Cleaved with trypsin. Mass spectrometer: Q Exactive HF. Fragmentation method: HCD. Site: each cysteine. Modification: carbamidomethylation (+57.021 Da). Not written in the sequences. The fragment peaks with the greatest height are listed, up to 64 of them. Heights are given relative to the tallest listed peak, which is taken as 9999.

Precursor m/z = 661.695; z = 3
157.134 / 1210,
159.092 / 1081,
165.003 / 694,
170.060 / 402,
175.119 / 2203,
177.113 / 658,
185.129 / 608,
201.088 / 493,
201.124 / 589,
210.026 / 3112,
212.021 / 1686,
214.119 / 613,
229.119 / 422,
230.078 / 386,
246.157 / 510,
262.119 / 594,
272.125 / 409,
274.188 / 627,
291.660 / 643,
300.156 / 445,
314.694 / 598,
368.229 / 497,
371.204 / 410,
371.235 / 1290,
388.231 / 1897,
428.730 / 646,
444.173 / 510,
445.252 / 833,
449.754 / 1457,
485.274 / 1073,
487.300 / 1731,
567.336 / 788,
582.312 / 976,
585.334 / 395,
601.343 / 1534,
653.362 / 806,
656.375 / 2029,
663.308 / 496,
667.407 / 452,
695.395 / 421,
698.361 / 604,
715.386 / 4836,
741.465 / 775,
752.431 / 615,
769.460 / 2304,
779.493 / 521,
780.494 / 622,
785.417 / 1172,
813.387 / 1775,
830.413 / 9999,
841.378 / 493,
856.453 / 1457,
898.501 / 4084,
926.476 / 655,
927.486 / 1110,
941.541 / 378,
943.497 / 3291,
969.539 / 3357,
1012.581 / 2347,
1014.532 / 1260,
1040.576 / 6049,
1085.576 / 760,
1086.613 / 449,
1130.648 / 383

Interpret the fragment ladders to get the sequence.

The neutral mass calculated from the precursor m/z 661.695 and charge 3+ is 1982.063 Da.

Series: y; read from: C-terminus; start: water plus a proton (19.018):
y1 175.119: +156.101 = R
y2 274.188: +99.069 = V
y3 388.231: +114.043 = N
y4 487.300: +99.069 = V
y5 601.343: +114.043 = N
y6 715.386: +114.043 = N
y7 830.413: +115.027 = D
y8 943.497: +113.084 = L/I
y9 1014.532: +71.035 = A
y10 1085.576: +71.044 = A
Remainder from the last y ion to MH+: 897.49 = unidentified residues

b ions read from the N-terminal end; the starting point is a proton (1.007):
b2 201.124: +200.117 = perhaps L/I + S, or T + V (order unknown)
b(n) 585.334: +384.210 = unidentified residues
b(n) 656.375: +71.041 = A
b(n) 769.460: +113.085 = L/I
b(n) 898.501: +129.041 = E
b(n) 969.539: +71.038 = A
b(n) 1040.576: +71.037 = A

Together the steps give [200.117][384.210]ALEAALDNNVNVR, with each open stretch written as its mass. Read L as L or I.

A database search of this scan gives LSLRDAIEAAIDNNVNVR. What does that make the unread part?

LS weighs 200.116, for the gap of 200.117.
LRD weighs 384.212, for the gap of 384.210.
Total: 1982.055 Da calculated, 1982.063 Da from the precursor.

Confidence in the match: confident
Identified fragments: 175.119 [y1 +R], 274.188 [y2 +V], 388.231 [y3 +N], 487.300 [y4 +V], 601.343 [y5 +N], 715.386 [y6 +N], 830.413 [y7 +D], 943.497 [y8 +I], 1014.532 [y9 +A], 1085.576 [y10 +A], 201.124 [b2 +LS], 585.334 [b5 +LRD], 656.375 [b6 +A], 769.460 [b7 +I], 898.501 [b8 +E], 449.754 [b8²⁺], 969.539 [b9 +A], 485.274 [b9²⁺], 1040.576 [b10 +A], 371.204 [y3-NH3], 698.361 [y6-NH3], 813.387 [y7-NH3], 926.476 [y8-NH3], 752.431 [b7-NH3], 741.465 [a7], 941.541 [a9], 1012.581 [a10], 157.134 [int. AI-CO], 185.129 [int. AI], 201.088 [int. EA], 214.119 [int. NV], 229.119 [int. ID], 230.078 [int. DN], 272.125 [int. EAA], 300.156 [int. DAI]